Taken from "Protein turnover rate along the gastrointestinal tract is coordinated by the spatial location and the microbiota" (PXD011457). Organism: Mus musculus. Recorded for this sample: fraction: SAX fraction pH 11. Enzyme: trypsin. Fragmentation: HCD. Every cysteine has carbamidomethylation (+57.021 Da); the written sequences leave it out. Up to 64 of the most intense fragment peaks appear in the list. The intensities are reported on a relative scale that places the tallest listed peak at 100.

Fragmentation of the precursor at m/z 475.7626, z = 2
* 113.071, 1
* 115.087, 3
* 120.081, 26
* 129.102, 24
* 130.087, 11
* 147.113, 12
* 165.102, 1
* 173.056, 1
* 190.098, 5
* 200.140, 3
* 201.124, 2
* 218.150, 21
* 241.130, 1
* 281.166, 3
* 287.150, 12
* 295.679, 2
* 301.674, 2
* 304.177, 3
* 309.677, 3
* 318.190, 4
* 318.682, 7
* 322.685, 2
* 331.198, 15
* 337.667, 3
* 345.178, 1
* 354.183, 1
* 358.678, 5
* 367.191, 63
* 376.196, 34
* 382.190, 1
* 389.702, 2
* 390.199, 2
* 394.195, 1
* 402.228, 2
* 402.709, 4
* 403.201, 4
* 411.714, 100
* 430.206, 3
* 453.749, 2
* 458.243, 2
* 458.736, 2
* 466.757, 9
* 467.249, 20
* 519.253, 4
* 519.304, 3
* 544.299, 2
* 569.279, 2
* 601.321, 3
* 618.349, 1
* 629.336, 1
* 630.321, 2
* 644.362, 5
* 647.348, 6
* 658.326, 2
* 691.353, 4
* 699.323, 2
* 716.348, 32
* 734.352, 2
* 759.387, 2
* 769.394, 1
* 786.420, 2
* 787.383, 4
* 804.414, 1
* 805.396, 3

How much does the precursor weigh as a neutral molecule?
Neutral mass: 949.511 Da; formula: (m/z − 1.00728) × 2.

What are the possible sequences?
FRTRGDAK (prob. 0.99)

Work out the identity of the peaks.
immonium F	120.081
y1-H2O+	129.102
y1-NH3+	130.087
y1+	147.113
internal-GD	173.056
y2-H2O+	200.140
y2-NH3+	201.124
y2+	218.150
b4++	281.166
b2-NH3+	287.150
b2+	304.177
b5++	309.677
b6-NH3++	358.678
b6++	367.191
y4+	390.199
b7-NH3++	394.195
y7++	402.228
b7++	402.709
internal-TRGD	430.206
prec-H2O++	466.757
prec-NH3++	467.249
b4-NH3+	544.299
b5-NH3+	601.321
b5+	618.349
y6-H2O+	629.336
y6-NH3+	630.321
y6+	647.348
b6-NH3+	716.348
y7-NH3+	786.420
b7-NH3+	787.383
b7+	804.414